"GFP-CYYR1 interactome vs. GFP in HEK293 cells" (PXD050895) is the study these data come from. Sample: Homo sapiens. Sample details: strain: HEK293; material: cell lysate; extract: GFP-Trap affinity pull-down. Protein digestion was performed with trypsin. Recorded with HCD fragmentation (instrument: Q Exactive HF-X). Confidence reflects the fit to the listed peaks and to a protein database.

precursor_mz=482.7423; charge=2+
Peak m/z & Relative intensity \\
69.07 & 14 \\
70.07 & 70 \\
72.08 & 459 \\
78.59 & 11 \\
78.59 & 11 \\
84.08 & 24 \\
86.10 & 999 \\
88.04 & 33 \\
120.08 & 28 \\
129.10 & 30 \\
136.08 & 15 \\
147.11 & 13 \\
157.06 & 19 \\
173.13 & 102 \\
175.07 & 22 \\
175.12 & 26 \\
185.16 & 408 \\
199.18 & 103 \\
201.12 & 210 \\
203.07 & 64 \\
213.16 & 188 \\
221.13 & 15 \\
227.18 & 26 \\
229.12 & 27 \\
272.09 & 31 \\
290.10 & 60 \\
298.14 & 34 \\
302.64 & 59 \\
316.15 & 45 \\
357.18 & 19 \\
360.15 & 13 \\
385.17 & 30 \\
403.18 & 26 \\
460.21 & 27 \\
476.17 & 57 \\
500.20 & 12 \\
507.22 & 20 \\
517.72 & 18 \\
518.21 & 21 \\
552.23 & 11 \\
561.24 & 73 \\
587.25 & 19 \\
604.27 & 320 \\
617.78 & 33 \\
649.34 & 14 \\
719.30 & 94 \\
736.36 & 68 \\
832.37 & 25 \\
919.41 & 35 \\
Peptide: DISTEMIR (0.85)
Elemental formula: C39H69N11O15S; Calculated monoisotopic mass: 963.4695 Da; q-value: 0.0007; From protein: Disks large-associated protein 5 (DLGAP5, Q15398); Species: Homo sapiens; Precursor neutral mass: 963.470 Da; Order taken from the database: D1-I2, T4-I7
Ions assigned:
| m/z | ion |
|---|---|
| 86.10 | immonium L/I |
| 88.04 | a_1+ |
| 175.12 | y_1+ |
| 201.12 | a_2+ |
| 229.12 | b_2+ |
| 298.14 | b_3-H2O+ |
| 316.15 | b_3+ |
| 649.34 | y_5+ |
| 736.36 | y_6+ |